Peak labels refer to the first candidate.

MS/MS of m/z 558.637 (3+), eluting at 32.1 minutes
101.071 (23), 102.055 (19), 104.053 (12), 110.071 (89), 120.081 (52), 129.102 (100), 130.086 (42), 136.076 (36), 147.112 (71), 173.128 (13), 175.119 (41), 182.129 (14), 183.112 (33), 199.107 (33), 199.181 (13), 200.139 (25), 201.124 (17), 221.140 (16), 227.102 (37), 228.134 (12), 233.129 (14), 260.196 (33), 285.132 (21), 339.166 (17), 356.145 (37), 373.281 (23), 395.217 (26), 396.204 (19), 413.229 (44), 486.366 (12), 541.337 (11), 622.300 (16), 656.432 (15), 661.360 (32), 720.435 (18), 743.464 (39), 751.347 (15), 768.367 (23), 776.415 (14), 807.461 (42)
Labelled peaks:
mz,ion
147.11,y1 +K
260.20,y2 +L
373.28,y3 +L
486.37,y4 +I
720.44,y6 +SM(+15.99)
807.46,y7 +S
413.23,b3 +KFH
768.37,b6 +PEE
129.10,y1-H2O
130.09,y1-NH3
656.43,y6-CH4SO
743.46,y7-CH4SO
395.22,b3-H2O
396.20,b3-NH3
622.30,b5-NH3
751.35,b6-NH3
199.11,PE-CO internal
227.10,PE internal
285.13,FH internal
356.15,PEE internal
102.06,imm. E
104.05,imm. M
110.07,imm. H
120.08,imm. F
Sequences that fit:
- KFHPEEVSSM(+15.99)ILLK: firm, 99%
Elemental formula: C76H124N18O22S | Calculated monoisotopic mass: 1672.8858 Da | Share of listed intensity explained: 72% | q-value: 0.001 | Observed mass: 1672.889 Da | Stretches of unproven order: K1-H3, P4-E6, S9-M10

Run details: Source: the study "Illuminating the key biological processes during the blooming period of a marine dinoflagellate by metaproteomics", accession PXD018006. Sample species: Prorocentrum donghaiense. Recorded for this sample: material: cells (field phytoplankton); setting: coastal sea, dinoflagellate bloom area; extract: tryptic peptides, high-pH reversed-phase fraction. Digested with trypsin. Tandem mass spectra were obtained on Q Exactive HF by means of HCD fragmentation.